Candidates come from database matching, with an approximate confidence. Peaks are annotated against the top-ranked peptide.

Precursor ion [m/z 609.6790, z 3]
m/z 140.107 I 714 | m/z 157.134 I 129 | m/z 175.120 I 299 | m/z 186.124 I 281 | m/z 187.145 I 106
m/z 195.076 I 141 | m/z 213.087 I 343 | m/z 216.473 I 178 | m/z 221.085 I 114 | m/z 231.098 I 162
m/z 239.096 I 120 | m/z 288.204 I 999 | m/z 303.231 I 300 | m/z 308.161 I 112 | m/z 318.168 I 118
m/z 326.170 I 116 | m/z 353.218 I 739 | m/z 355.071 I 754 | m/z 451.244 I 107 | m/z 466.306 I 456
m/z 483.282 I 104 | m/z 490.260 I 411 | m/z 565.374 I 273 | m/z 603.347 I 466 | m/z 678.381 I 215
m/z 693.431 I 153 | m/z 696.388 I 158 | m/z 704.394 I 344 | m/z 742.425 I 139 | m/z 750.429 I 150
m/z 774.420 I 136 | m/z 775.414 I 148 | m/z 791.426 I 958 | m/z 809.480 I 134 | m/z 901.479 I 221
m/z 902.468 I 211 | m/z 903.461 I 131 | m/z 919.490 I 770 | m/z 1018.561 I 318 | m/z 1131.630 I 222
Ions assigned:
- 175.120: y1 +R
- 288.204: y2 +L
- 490.260: y4 +SD
- 603.347: y5 +L
- 704.394: y6 +T
- 791.426: y7 +S
- 919.490: y8 +Q
- 1018.561: y9 +V
- 1131.630: y10 +L
- 742.425: y13 2+ +PAK[Propionyl]
- 231.098: b2 +ET
- 696.388: b6
- 809.480: b7 +L
- 901.479: y8-H2O
- 902.468: y8-NH3
- 451.244: y8-H2O 2+
- 213.087: b2-H2O
- 326.170: b3-H2O
- 678.381: b6-H2O
- 353.218: internal PAK[Propionyl]
- 466.306: internal IPAK[Propionyl]
- 565.374: internal PAK[Propionyl]LV
- 693.431: internal PAK[Propionyl]LVQ
Candidates, best first:
1) ETIPAK[Propionyl]LVQSTLSDLR (fairly high, 90%)
Calculated monoisotopic mass: 1826.0149 Da
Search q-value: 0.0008
Neutral mass: 1826.015 Da

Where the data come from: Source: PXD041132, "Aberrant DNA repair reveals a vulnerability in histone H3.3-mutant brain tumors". The biological source of the sample is Homo sapiens. The study asks how pediatric glioma histone H3.3 mutations (K27M, G34R, G34V) affect histone modifications alongside aberrant DNA repair. U2OS cells expressing SNAP-tagged wild-type or mutant H3.3 were extracted, and histone bands were profiled for post-translational modifications by label-free LC-MS/MS, with solvent blanks included. Experimental condition: strain: U2OS; material: cells (histone gel bands from total extract). Cleavage enzyme: trypsin. Fragmentation was carried out by HCD, with Q Exactive HF as the instrument.